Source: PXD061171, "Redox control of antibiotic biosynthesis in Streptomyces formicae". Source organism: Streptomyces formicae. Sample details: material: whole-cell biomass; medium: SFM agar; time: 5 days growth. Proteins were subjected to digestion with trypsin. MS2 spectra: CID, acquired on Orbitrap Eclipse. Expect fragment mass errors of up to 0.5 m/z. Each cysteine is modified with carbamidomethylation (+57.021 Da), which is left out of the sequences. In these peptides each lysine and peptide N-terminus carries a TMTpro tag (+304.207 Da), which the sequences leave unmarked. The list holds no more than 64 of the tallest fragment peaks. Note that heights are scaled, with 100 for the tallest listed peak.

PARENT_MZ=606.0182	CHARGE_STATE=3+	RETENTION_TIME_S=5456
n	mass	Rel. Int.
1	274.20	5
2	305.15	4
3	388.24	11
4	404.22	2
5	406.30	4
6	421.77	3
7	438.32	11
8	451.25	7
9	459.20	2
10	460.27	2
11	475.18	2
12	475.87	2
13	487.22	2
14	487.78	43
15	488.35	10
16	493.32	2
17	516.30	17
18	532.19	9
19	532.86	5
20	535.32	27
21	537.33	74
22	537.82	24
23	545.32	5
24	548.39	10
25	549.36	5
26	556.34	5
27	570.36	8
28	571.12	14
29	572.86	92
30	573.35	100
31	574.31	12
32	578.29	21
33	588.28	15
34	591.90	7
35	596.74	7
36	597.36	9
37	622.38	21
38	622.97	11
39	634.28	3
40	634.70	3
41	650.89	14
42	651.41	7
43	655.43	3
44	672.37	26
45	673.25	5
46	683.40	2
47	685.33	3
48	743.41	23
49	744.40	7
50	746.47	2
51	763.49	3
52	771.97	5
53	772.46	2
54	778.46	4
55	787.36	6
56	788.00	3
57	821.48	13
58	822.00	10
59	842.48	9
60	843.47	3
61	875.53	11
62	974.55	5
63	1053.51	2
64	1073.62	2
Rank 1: LAWAEVVAVGQNVR (very high, 99%)
Calculated monoisotopic mass: 1815.0328 Da | Intensity explained: 66% | Backbone bonds with an ion: 10 of 13 | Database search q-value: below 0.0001 | Observed mass: 1815.033 Da
Ion assignments: y2 274.20, y3 388.24, y8 2+ 421.77, b5 2+ 438.32, b6 2+ 487.78, y4 516.30, b7 2+ 537.33, y5-NH3 556.34, b8 2+ 572.86, y5 573.35, y5 isotope 574.31, b9 2+ 622.38, b10 2+ 650.89, y6 672.37, y6 isotope 673.25, y7 743.41, y7 isotope 744.40, b4 746.47, b12 2+ 771.97, b13 2+ 821.48, y8 842.48, y8 isotope 843.47, b5 875.53, b6 974.55, b7 1073.62